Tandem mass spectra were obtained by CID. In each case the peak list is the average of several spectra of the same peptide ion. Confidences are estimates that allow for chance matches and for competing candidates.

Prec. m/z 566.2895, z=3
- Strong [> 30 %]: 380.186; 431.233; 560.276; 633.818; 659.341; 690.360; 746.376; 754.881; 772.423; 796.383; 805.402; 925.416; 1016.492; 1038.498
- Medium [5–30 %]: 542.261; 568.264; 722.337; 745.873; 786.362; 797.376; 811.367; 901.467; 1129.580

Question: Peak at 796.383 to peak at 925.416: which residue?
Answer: The match is glutamate (E): gap 129.033, residue mass 129.043.

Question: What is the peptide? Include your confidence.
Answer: STELHIDELVEFHK
Confidence: confident, 99%

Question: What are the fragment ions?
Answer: y5 = 659.34, y4 = 560.28, y12²⁺ = 754.88, b8 = 925.42, y13²⁺ = 805.40, y11²⁺ = 690.36, b11²⁺ = 633.82, y3 = 431.23, b9 = 1038.50, int ELH = 380.19, y12-NH3²⁺ = 746.38, y6 = 772.42, b7 = 796.38, y8 = 1016.49, y12-H2O²⁺ = 745.87, b5 = 568.26, y4-H2O = 542.26, y7 = 901.47, y9 = 1129.58, b7+i = 797.38

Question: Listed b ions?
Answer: b5, b7, b8, b9 and b11.